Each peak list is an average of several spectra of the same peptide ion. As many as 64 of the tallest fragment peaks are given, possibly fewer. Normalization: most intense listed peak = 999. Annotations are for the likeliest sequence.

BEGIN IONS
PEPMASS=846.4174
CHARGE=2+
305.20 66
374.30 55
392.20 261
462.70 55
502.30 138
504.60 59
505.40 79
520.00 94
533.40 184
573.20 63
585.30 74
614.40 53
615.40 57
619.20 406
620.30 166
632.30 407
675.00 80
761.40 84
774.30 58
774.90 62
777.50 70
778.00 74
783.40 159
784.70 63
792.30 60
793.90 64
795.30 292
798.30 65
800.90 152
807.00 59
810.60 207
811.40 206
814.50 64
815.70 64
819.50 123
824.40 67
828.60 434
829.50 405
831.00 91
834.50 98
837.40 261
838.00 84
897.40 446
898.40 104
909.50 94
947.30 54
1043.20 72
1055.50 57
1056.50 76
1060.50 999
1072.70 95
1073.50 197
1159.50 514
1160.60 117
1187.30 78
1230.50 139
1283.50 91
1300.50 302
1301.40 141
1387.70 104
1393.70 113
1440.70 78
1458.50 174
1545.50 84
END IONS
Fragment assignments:
y3: 305.20
y4-18: 374.30
y4: 392.20
y5: 505.40
b5: 533.40
b6-18: 614.40
b6-17: 615.40
y6: 620.30
b6: 632.30
y13^2: 761.40
b7-18: 777.50
y7: 783.40
b7: 795.30
prec-18^2: 837.40
y8: 897.40
y8 M+1: 898.40
b8: 909.50
b9-17: 1055.50
y9: 1060.50
y10: 1159.50
y10 M+1: 1160.60
y11: 1230.50
b11-17: 1283.50
b11: 1300.50
b11 M+1: 1301.40
b12: 1387.70
y12: 1393.70
b13-18: 1440.70
Likeliest peptide: GLQYAVYNYDISASK
How sure: secure, 99%
Calculated monoisotopic mass: 1690.8203 Da | Species: Schizosaccharomyces pombe

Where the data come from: This sample is of Schizosaccharomyces pombe origin. MS/MS fragmentation: CID. Fragment masses are of low resolution, good to about 0.5 m/z.